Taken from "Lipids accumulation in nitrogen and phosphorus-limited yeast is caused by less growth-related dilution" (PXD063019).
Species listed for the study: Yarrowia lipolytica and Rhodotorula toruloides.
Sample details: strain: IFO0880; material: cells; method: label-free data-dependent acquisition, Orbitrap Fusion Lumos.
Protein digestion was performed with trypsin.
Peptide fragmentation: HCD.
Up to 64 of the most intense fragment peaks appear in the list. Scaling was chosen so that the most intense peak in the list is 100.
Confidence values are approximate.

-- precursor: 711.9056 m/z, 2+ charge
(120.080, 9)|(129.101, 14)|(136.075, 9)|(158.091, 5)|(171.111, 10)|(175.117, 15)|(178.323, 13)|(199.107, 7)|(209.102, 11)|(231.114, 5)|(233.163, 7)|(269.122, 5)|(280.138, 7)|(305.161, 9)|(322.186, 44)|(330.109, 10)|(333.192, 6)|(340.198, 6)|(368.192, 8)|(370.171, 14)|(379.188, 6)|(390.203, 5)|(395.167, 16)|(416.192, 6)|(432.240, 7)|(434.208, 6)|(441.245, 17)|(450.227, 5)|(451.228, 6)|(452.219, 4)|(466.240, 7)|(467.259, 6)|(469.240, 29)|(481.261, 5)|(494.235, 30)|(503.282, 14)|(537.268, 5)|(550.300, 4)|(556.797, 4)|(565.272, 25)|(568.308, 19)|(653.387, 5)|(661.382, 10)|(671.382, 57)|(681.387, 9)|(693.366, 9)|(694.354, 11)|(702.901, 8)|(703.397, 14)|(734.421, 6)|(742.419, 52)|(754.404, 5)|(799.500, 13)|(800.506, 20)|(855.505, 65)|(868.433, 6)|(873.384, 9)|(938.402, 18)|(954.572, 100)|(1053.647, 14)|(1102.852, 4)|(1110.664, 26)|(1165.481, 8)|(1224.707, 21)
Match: TPNGVVLAPTQIGR
ID confidence: almost certain
Runners-up: none
PTMs: none
Monoisotopic mass: 1421.7991 Da
Backbone bonds with an ion: 9 of 13
Precursor neutral mass: 1421.797 Da
Residues whose order the peaks leave open: P9-G13
Fragment ions: [(175.117, "y1"), (671.382, "y6"), (742.419, "y7"), (855.505, "y8"), (954.572, "y9"), (1053.647, "y10"), (1110.664, "y11"), (1224.707, "y12"), (661.382, "y13^2"), (199.107, "b2"), (370.171, "b4"), (469.240, "b5"), (568.308, "b6"), (681.387, "b7"), (158.091, "y1-NH3"), (451.228, "b5-H2O"), (452.219, "b5-NH3"), (550.300, "b6-H2O"), (734.421, "b8-H2O"), (171.111, "a2"), (441.245, "a5"), (702.901, "p-H2O^2"), (703.397, "p-NH3^2"), (269.122, "int(PNG)"), (368.192, "int(PNGV)"), (467.259, "int(PNGVV)")]